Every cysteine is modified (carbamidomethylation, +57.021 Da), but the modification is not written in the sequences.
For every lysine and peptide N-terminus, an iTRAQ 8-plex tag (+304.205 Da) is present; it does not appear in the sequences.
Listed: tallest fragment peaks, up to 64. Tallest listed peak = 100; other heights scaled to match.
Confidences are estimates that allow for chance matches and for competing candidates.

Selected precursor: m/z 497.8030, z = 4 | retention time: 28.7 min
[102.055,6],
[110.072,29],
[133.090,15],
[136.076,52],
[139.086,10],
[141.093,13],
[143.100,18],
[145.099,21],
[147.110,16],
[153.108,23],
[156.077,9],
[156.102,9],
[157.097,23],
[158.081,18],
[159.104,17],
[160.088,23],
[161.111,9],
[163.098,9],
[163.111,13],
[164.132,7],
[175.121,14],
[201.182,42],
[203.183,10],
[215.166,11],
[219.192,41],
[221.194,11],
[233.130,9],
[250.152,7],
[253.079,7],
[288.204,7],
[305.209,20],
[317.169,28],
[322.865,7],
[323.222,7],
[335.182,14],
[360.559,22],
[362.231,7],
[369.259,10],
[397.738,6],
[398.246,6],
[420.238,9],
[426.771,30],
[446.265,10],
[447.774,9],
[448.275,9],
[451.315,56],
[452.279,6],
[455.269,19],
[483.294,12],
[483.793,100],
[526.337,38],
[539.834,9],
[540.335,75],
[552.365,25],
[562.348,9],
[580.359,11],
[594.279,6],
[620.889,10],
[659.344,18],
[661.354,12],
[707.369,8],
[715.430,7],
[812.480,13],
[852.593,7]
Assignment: KDNLPPYTK
P(correct): 99%
Modified residues: only the fixed ones
Calculated monoisotopic mass: 1987.1870 Da
Precursor error: -2.1 ppm
Share of listed intensity explained: 37%
Backbone bonds with an ion: 8 of 8
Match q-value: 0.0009
Observed mass: 1987.183 Da
Order not fixed by the main ion series: none
Interpreted peaks:
- Y immonium, 136.076
- whole tag, 305.209
- b1 2+, 369.259
- y4-H2O 2+, 397.738
- b2 2+, 426.771
- y5-H2O 2+, 446.265
- y1, 451.315
- y5 2+, 455.269
- b3 2+, 483.793
- b4 2+, 540.335
- y2, 552.365
- y3, 715.430
- y4, 812.480

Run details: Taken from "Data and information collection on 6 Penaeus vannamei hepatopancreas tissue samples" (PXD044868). The specimen is from Penaeus vannamei. Sample details: material: hepatopancreas; treatment: white spot syndrome virus infection; time: 12 h post infection. Proteins were digested with trypsin. Spectra from Q Exactive HF.